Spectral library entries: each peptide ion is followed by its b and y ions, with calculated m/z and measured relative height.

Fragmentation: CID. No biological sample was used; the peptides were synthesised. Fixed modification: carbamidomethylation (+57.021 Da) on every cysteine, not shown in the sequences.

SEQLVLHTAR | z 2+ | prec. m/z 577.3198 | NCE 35
175.12	30	y1
217.08	80	b2
246.16	40	y2
299.18	10	y5 2+
345.14	230	b3
347.20	200	y3
348.71	30	y6 2+
405.25	30	y7 2+
458.22	310	b4
469.28	310	y8 2+
484.26	639	y4
533.80	40	y9 2+
557.29	250	b5
597.35	999	y5
670.38	100	b6
696.42	679	y6
807.44	150	b7
809.50	380	y7
908.48	50	b8
937.56	110	y8
979.52	40	b9

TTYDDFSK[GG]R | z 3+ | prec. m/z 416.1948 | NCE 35
175.12	70	y1
203.10	110	b2
252.65	30	y3 2+
326.18	230	y4 2+
383.70	60	y5 2+
441.21	30	y6 2+
481.19	10	b4
504.29	90	y3
522.74	999	y7 2+
573.26	90	y8 2+
596.22	70	b5
743.29	10	b6
766.38	10	y5

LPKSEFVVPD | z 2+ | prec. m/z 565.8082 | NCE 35
231.10	500	y2
330.17	60	y3
401.23	10	b7 2+
450.76	30	b8 2+
499.29	80	b9 2+
509.27	60	y9 2+
702.38	20	b6
801.45	110	b7
900.52	999	b8

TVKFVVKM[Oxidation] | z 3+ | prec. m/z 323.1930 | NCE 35
166.05	63	y1
197.11	127	y3 2+
201.12	238	b2
238.65	32	b4 2+
246.65	95	y4 2+
288.18	127	b5 2+
294.15	285	y2
329.22	32	b3
337.72	32	b6 2+
384.23	951	y6 2+
393.22	999	y3
401.76	32	b7 2+
433.76	428	y7 2+
476.29	79	b4
492.29	48	y4
575.36	111	b5
639.35	32	y5